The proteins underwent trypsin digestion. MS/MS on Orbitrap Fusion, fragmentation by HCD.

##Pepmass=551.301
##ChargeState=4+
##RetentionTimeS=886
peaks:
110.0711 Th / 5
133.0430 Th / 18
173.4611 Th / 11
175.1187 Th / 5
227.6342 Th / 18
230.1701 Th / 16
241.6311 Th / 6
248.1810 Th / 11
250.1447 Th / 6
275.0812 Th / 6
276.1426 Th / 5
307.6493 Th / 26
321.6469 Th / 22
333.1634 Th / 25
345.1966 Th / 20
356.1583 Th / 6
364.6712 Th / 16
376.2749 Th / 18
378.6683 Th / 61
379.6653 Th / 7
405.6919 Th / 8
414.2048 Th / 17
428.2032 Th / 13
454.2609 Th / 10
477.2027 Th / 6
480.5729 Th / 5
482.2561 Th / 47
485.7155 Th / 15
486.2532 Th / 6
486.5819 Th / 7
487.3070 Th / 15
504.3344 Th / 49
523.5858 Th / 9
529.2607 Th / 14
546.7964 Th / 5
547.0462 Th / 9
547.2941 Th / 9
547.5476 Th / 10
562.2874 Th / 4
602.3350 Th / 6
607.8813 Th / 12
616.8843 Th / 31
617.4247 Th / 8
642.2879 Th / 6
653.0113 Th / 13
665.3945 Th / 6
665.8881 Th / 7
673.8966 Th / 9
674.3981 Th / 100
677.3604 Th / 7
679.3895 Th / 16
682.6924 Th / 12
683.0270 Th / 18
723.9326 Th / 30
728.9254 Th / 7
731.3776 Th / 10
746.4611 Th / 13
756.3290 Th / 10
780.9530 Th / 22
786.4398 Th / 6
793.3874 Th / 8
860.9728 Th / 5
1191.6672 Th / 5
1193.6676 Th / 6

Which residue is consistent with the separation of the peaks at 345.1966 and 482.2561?
For a gap of 137.0595, the match is histidine (H), with residue mass 137.0589.

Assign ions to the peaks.
376.2749 is y1 +K[TMT6plex] | 504.3344 is y2 +Q | 746.4611 is y4 +EI | 616.8843 is y6^2+ +EK[TMT6plex] | 674.3981 is y7^2+ +D | 723.9326 is y8^2+ +V | 780.9530 is y9^2+ +N | 860.9728 is y10^2+ +C[Carbamidomethyl] | 345.1966 is b1 +[TMT6plex]-D | 482.2561 is b2 +H | 241.6311 is b2^2+ | 642.2879 is b3 +C[Carbamidomethyl] | 321.6469 is b3^2+ | 756.3290 is b4 +N | 378.6683 is b4^2+ | 428.2032 is b5^2+ +V | 485.7155 is b6^2+ +D | 793.3874 is b9^2+ +EK[TMT6plex]E | 529.2607 is b9^3+ | 487.3070 is y2-NH3 | 607.8813 is y6-H2O^2+ | 665.3945 is y7-H2O^2+ | 665.8881 is y7-NH3^2+ | 477.2027 is b6-NH3^2+ | 454.2609 is a2 | 546.7964 is precursor-H2O^4+ | 547.0462 is precursor-NH3^4+ | 275.0812 is int. C[Carbamidomethyl]N | 602.3350 is int. DEK[TMT6plex] | 731.3776 is int. DEK[TMT6plex]E | 110.0711 is immonium H | 133.0430 is immonium C(cam) | 230.1701 is intact tag | 547.2941 is precursor-NH3^4+ isotope | 547.5476 is precursor-NH3^4+ 2nd isotope

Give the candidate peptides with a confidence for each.
  [TMT6plex]-DHC[Carbamidomethyl]NVDEK[TMT6plex]EIQK[TMT6plex], confident, 99%

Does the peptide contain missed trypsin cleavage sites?
1, on the C-terminal side of K8.

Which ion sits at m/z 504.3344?
Ion: y2. m/z: 504.3344. Corresponds to the last 2 residues (QK), charge 1+.

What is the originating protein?
Beta-defensin 129 (DEFB129, Q9H1M3), residues 36 to 47.

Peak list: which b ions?
b1, b2, b3, b4, b5, b6 and b9.